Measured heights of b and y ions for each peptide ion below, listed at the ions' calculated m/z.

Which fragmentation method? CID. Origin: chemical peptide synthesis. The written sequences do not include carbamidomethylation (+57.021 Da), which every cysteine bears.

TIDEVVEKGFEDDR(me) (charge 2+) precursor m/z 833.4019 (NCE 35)
m/z: 304.162; Int: 31.0 = y2
m/z: 330.166; Int: 4.0 = b3
m/z: 419.188; Int: 6.0 = y3
m/z: 440.712; Int: 5.0 = y7(2+)
m/z: 457.745; Int: 3.0 = b8(2+)
m/z: 459.209; Int: 8.0 = b4
m/z: 505.233; Int: 1.0 = y8(2+)
m/z: 548.231; Int: 8.0 = y4
m/z: 554.767; Int: 3.0 = y9(2+)
m/z: 558.277; Int: 10.0 = b5
m/z: 559.790; Int: 2.0 = b10(2+)
m/z: 604.301; Int: 9.0 = y10(2+)
m/z: 657.345; Int: 6.0 = b6
m/z: 668.823; Int: 31.0 = y11(2+)
m/z: 695.299; Int: 12.0 = y5
m/z: 726.336; Int: 28.0 = y12(2+)
m/z: 752.321; Int: 100.0 = y6
m/z: 782.878; Int: 2.0 = y13(2+)
m/z: 786.388; Int: 6.0 = b7
m/z: 880.416; Int: 42.0 = y7
m/z: 914.483; Int: 5.0 = b8
m/z: 971.504; Int: 4.0 = b9
m/z: 1009.458; Int: 44.0 = y8
m/z: 1108.527; Int: 49.0 = y9
m/z: 1118.573; Int: 5.0 = b10
m/z: 1207.595; Int: 11.0 = y10
m/z: 1247.615; Int: 5.0 = b11
m/z: 1336.638; Int: 1.0 = y11
m/z: 1362.642; Int: 45.0 = b12
m/z: 1451.665; Int: 5.0 = y12
m/z: 1477.669; Int: 15.0 = b13

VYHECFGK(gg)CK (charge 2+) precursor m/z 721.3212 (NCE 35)
m/z: 307.143; Int: 4.0 = y2
m/z: 400.198; Int: 10.0 = b3
m/z: 529.241; Int: 7.0 = b4
m/z: 549.281; Int: 3.0 = y3
m/z: 590.255; Int: 100.0 = y8(2+)
m/z: 606.303; Int: 10.0 = y4
m/z: 648.268; Int: 5.0 = b9(2+)
m/z: 671.787; Int: 15.0 = y9(2+)
m/z: 689.271; Int: 10.0 = b5
m/z: 753.371; Int: 8.0 = y5
m/z: 836.340; Int: 6.0 = b6
m/z: 893.361; Int: 3.0 = b7
m/z: 913.402; Int: 20.0 = y6
m/z: 1042.444; Int: 20.0 = y7
m/z: 1135.499; Int: 4.0 = b8
m/z: 1179.503; Int: 4.0 = y8
m/z: 1295.530; Int: 2.0 = b9

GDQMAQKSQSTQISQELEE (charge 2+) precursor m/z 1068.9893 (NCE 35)
m/z: 390.187; Int: 3.0 = y3
m/z: 432.155; Int: 4.0 = b4
m/z: 503.192; Int: 7.0 = b5
m/z: 519.230; Int: 8.0 = y4
m/z: 631.250; Int: 15.0 = b6
m/z: 645.791; Int: 2.0 = b12(2+)
m/z: 647.288; Int: 7.0 = y5
m/z: 702.333; Int: 2.0 = b13(2+)
m/z: 734.320; Int: 39.0 = y6
m/z: 745.849; Int: 2.0 = b14(2+)
m/z: 759.345; Int: 12.0 = b7
m/z: 809.878; Int: 5.0 = b15(2+)
m/z: 817.897; Int: 4.0 = y14(2+)
m/z: 846.377; Int: 18.0 = b8
m/z: 847.404; Int: 28.0 = y7
m/z: 853.416; Int: 6.0 = y15(2+)
m/z: 874.399; Int: 23.0 = b16(2+)
m/z: 918.936; Int: 3.0 = y16(2+)
m/z: 930.941; Int: 25.0 = b17(2+)
m/z: 974.436; Int: 51.0 = b9
m/z: 975.463; Int: 51.0 = y8
m/z: 982.965; Int: 7.0 = y17(2+)
m/z: 995.463; Int: 72.0 = b18(2+)
m/z: 1061.468; Int: 1.0 = b10
m/z: 1162.516; Int: 25.0 = b11
m/z: 1163.543; Int: 38.0 = y10
m/z: 1290.574; Int: 29.0 = b12
m/z: 1291.601; Int: 29.0 = y11
m/z: 1378.633; Int: 20.0 = y12
m/z: 1403.658; Int: 100.0 = b13
m/z: 1490.690; Int: 16.0 = b14
m/z: 1506.728; Int: 16.0 = y13
m/z: 1618.749; Int: 17.0 = b15
m/z: 1634.787; Int: 7.0 = y14
m/z: 1705.824; Int: 5.0 = y15
m/z: 1747.792; Int: 8.0 = b16
m/z: 1860.876; Int: 1.0 = b17

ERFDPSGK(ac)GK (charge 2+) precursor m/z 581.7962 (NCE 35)
m/z: 204.134; Int: 3.0 = y2
m/z: 286.151; Int: 2.0 = b2
m/z: 374.240; Int: 2.0 = y3
m/z: 431.261; Int: 3.0 = y4
m/z: 433.219; Int: 1.0 = b3
m/z: 480.233; Int: 2.0 = b8(2+)
m/z: 508.743; Int: 2.0 = b9(2+)
m/z: 517.275; Int: 26.0 = y9(2+)
m/z: 518.293; Int: 2.0 = y5
m/z: 548.246; Int: 100.0 = b4
m/z: 615.346; Int: 100.0 = y6
m/z: 730.373; Int: 2.0 = y7
m/z: 732.331; Int: 2.0 = b6
m/z: 789.353; Int: 2.0 = b7
m/z: 877.441; Int: 4.0 = y8
m/z: 959.458; Int: 10.0 = b8
m/z: 1016.480; Int: 6.0 = b9

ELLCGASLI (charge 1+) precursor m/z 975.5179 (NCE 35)
m/z: 356.218; Int: 1.0 = b3
m/z: 460.277; Int: 1.0 = y5
m/z: 516.249; Int: 5.0 = b4
m/z: 573.270; Int: 3.0 = b5
m/z: 620.307; Int: 20.0 = y6
m/z: 644.307; Int: 24.0 = b6
m/z: 731.339; Int: 32.0 = b7
m/z: 733.391; Int: 11.0 = y7
m/z: 844.423; Int: 100.0 = b8

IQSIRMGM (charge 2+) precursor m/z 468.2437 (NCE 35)
m/z: 150.058; Int: 2.0 = y1
m/z: 207.080; Int: 2.0 = y2
m/z: 242.150; Int: 32.0 = b2
m/z: 329.182; Int: 5.0 = b3
m/z: 338.120; Int: 3.0 = y3
m/z: 393.718; Int: 8.0 = b7(2+)
m/z: 411.702; Int: 8.0 = y7(2+)
m/z: 442.266; Int: 1.0 = b4
m/z: 494.221; Int: 6.0 = y4
m/z: 598.367; Int: 4.0 = b5
m/z: 607.305; Int: 7.0 = y5
m/z: 694.337; Int: 100.0 = y6
m/z: 729.408; Int: 2.0 = b6
m/z: 786.429; Int: 2.0 = b7
m/z: 822.396; Int: 4.0 = y7

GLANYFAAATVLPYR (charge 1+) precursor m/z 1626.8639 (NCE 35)
m/z: 519.256; Int: 36.4 = b5
m/z: 548.319; Int: 46.8 = y4
m/z: 647.388; Int: 42.8 = y5
m/z: 666.325; Int: 3.9 = b6
m/z: 737.362; Int: 10.4 = b7
m/z: 748.435; Int: 37.7 = y6
m/z: 808.399; Int: 27.3 = b8
m/z: 819.472; Int: 42.8 = y7
m/z: 879.436; Int: 27.3 = b9
m/z: 890.509; Int: 70.1 = y8
m/z: 961.547; Int: 48.0 = y9
m/z: 980.484; Int: 18.2 = b10
m/z: 1079.552; Int: 18.2 = b11
m/z: 1108.615; Int: 61.0 = y10
m/z: 1192.636; Int: 27.3 = b12
m/z: 1271.678; Int: 100.0 = y11
m/z: 1289.689; Int: 1.3 = b13
m/z: 1385.721; Int: 59.7 = y12
m/z: 1452.752; Int: 9.1 = b14
m/z: 1456.758; Int: 84.4 = y13
m/z: 1569.842; Int: 20.8 = y14

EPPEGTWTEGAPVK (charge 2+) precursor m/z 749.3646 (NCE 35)
m/z: 227.103; Int: 6.0 = b2
m/z: 246.181; Int: 1.0 = y2
m/z: 343.234; Int: 55.0 = y3
m/z: 414.271; Int: 10.0 = y4
m/z: 471.293; Int: 25.0 = y5
m/z: 600.335; Int: 20.0 = y6
m/z: 636.317; Int: 100.0 = y12(2+)
m/z: 684.843; Int: 4.0 = y13(2+)
m/z: 701.383; Int: 37.0 = y7
m/z: 797.346; Int: 2.0 = b7
m/z: 887.462; Int: 39.0 = y8
m/z: 988.510; Int: 13.0 = y9
m/z: 1027.437; Int: 5.0 = b9
m/z: 1045.531; Int: 26.0 = y10
m/z: 1155.495; Int: 3.0 = b11
m/z: 1174.574; Int: 3.0 = y11
m/z: 1271.627; Int: 14.0 = y12
m/z: 1351.616; Int: 2.0 = b13

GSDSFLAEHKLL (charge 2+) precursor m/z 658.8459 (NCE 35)
m/z: 245.186; Int: 4.0 = y2
m/z: 347.120; Int: 3.0 = b4
m/z: 355.713; Int: 1.0 = y6(2+)
m/z: 373.281; Int: 7.0 = y3
m/z: 412.255; Int: 5.0 = y7(2+)
m/z: 472.709; Int: 2.0 = b9(2+)
m/z: 485.790; Int: 2.0 = y8(2+)
m/z: 494.188; Int: 7.0 = b5
m/z: 510.340; Int: 11.0 = y4
m/z: 529.306; Int: 14.0 = y9(2+)
m/z: 536.757; Int: 7.0 = b10(2+)
m/z: 586.819; Int: 8.0 = y10(2+)
m/z: 593.299; Int: 100.0 = b11(2+)
m/z: 607.272; Int: 6.0 = b6
m/z: 630.335; Int: 5.0 = y11(2+)
m/z: 639.382; Int: 8.0 = y5
m/z: 678.309; Int: 3.0 = b7
m/z: 710.420; Int: 19.0 = y6
m/z: 807.352; Int: 4.0 = b8
m/z: 823.504; Int: 17.0 = y7
m/z: 944.411; Int: 11.0 = b9
m/z: 970.572; Int: 5.0 = y8
m/z: 1057.604; Int: 2.0 = y9
m/z: 1072.506; Int: 21.0 = b10
m/z: 1185.590; Int: 2.0 = b11

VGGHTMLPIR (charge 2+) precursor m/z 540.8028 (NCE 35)
m/z: 175.119; Int: 8.0 = y1
m/z: 288.203; Int: 2.0 = y2
m/z: 351.178; Int: 23.0 = b4
m/z: 385.256; Int: 62.0 = y3
m/z: 397.205; Int: 1.0 = b8(2+)
m/z: 434.247; Int: 50.0 = y7(2+)
m/z: 452.225; Int: 20.0 = b5
m/z: 453.747; Int: 41.0 = b9(2+)
m/z: 462.758; Int: 20.0 = y8(2+)
m/z: 491.269; Int: 49.0 = y9(2+)
m/z: 498.340; Int: 39.0 = y4
m/z: 583.266; Int: 14.0 = b6
m/z: 629.380; Int: 71.0 = y5
m/z: 696.350; Int: 34.0 = b7
m/z: 730.428; Int: 100.0 = y6
m/z: 793.403; Int: 2.0 = b8
m/z: 867.487; Int: 2.0 = y7
m/z: 906.487; Int: 10.0 = b9
m/z: 924.508; Int: 3.0 = y8
m/z: 981.530; Int: 3.0 = y9

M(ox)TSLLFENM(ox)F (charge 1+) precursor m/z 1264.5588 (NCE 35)
m/z: 427.165; Int: 5.0 = y3
m/z: 556.207; Int: 6.0 = y4
m/z: 562.291; Int: 4.0 = b5
m/z: 703.276; Int: 72.0 = y5
m/z: 709.359; Int: 20.0 = b6
m/z: 816.360; Int: 68.0 = y6
m/z: 838.401; Int: 30.0 = b7
m/z: 929.444; Int: 35.0 = y7
m/z: 952.444; Int: 30.0 = b8
m/z: 1016.476; Int: 34.0 = y8
m/z: 1099.480; Int: 100.0 = b9

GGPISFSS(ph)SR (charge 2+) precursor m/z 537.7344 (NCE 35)
m/z: 175.119; Int: 2.0 = y1
m/z: 212.103; Int: 14.0 = b3
m/z: 262.151; Int: 1.0 = y2
m/z: 325.187; Int: 27.0 = b4
m/z: 332.129; Int: 1.0 = y5(2+)
m/z: 412.219; Int: 27.0 = b5
m/z: 429.149; Int: 10.0 = y3
m/z: 432.187; Int: 25.0 = y7(2+)
m/z: 480.713; Int: 78.0 = y8(2+)
m/z: 509.224; Int: 4.0 = y9(2+)
m/z: 516.181; Int: 39.0 = y4
m/z: 559.287; Int: 15.0 = b6
m/z: 646.320; Int: 15.0 = b7
m/z: 663.250; Int: 53.0 = y5
m/z: 750.282; Int: 100.0 = y6
m/z: 863.366; Int: 4.0 = y7
m/z: 960.419; Int: 2.0 = y8

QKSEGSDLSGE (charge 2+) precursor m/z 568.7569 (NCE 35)
m/z: 205.082; Int: 41.0 = y2
m/z: 257.161; Int: 6.0 = b2
m/z: 292.114; Int: 70.0 = y3
m/z: 309.148; Int: 5.0 = b6(2+)
m/z: 344.193; Int: 8.0 = b3
m/z: 405.198; Int: 23.0 = y4
m/z: 423.204; Int: 6.0 = b8(2+)
m/z: 466.720; Int: 30.0 = b9(2+)
m/z: 473.235; Int: 100.0 = b4
m/z: 495.230; Int: 32.0 = b10(2+)
m/z: 504.728; Int: 20.0 = y10(2+)
m/z: 520.225; Int: 58.0 = y5
m/z: 530.257; Int: 18.0 = b5
m/z: 607.257; Int: 9.0 = y6
m/z: 617.289; Int: 10.0 = b6
m/z: 664.278; Int: 32.0 = y7
m/z: 732.316; Int: 20.0 = b7
m/z: 793.321; Int: 22.0 = y8
m/z: 845.400; Int: 43.0 = b8
m/z: 880.353; Int: 47.0 = y9
m/z: 932.432; Int: 41.0 = b9
m/z: 989.453; Int: 10.0 = b10
m/z: 1008.448; Int: 5.0 = y10